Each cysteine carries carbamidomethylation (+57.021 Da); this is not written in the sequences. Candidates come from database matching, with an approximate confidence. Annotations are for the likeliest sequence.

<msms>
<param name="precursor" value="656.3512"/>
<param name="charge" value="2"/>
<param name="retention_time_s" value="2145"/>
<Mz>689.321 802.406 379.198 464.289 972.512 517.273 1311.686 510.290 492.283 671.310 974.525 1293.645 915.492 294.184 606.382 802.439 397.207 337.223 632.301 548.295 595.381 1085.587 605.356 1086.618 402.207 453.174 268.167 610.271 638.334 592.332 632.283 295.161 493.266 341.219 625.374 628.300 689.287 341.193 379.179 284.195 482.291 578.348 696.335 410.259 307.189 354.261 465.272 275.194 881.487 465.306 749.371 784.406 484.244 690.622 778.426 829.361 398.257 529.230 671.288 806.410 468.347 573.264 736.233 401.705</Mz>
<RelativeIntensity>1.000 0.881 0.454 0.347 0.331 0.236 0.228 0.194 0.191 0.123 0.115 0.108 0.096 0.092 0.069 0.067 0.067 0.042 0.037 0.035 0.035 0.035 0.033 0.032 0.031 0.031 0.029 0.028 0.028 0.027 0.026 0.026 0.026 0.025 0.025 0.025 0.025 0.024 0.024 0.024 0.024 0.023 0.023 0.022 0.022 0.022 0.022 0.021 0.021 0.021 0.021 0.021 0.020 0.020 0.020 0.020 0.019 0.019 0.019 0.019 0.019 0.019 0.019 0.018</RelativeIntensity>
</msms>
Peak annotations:
ion	m/z
y4+	517.27
y5+ +D	632.30
y6+ +G	689.32
y7+ +L	802.41
y7++	401.71
y8+ +I	915.49
y9+ +G	972.51
y10+ +L	1085.59
b4+	397.21
b5+ +I	510.29
y6-H2O+	671.31
b4-H2O+	379.20
b5-H2O+	492.28
precursor+	1311.69
internal PLG	268.17
internal LGI	284.20
internal GILG	341.22
Call: EPLGILGDNEVR - 0.99
Modifications: none; Chemical formula: C56H94N16O20; Precursor error: +3.7 ppm; Backbone bonds with an ion: 7 of 11; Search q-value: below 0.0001; Measured neutral mass: 1310.688 Da; Stretches of unproven order: E1-P2, N9-R12

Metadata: The sample comes from Brucella abortus. Sample conditions: material: cell lysate; extract: Strep-tag affinity pull-down of MpcA (MagStrep XT beads). The proteins were cleaved with trypsin. Mass spectrometer: timsTOF Pro.